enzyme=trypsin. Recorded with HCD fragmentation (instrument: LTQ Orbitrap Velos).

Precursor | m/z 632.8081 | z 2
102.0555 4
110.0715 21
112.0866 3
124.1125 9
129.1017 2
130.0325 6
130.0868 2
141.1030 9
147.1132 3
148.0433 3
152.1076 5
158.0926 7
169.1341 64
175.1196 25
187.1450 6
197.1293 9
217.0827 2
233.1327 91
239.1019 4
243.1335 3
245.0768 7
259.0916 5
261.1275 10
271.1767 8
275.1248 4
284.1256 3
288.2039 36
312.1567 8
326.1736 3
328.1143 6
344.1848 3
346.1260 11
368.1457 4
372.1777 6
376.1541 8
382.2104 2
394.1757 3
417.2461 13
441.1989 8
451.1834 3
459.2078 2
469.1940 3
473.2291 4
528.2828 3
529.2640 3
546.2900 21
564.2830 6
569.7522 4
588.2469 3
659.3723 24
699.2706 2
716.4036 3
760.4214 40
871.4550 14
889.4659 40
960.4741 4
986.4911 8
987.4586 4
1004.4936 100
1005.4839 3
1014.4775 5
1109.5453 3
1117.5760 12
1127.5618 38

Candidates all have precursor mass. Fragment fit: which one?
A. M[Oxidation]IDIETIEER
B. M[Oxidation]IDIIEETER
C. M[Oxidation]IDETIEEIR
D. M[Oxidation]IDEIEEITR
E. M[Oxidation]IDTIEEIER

Candidate C, M[Oxidation]IDETIEEIR. Matching b and y ions: 7 for A, 6 for B, 11 for C, 7 for D and 8 for E.

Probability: 99%
Peak annotations:
y1 175.1196
y2 288.2039
y3 417.2461
y4 546.2900
y5 659.3723
y6 760.4214
y7 889.4659
y8 1004.4936
y9 1117.5760
b2 261.1275
b3 376.1541
y1-NH3 158.0926
y2-NH3 271.1767
y4-H2O 528.2828
y4-NH3 529.2640
y7-H2O 871.4550
y8-H2O 986.4911
y8-NH3 987.4586
b2-CH4SO 197.1293
b3-CH4SO 312.1567
b4-CH4SO 441.1989
a2 233.1327
int(DE-CO) 217.0827
int(IE) 243.1335
int(DE) 245.0768
int(EE) 259.0916
int(ETI-H2O) 326.1736
int(DET-H2O) 328.1143
int(ETI) 344.1848
int(DET) 346.1260
int(IEE) 372.1777
int(IDET) 459.2078
int(ETIE) 473.2291
imm(E) 102.0555
imm(R-NH3) 112.0866
y8 isotope 1005.4839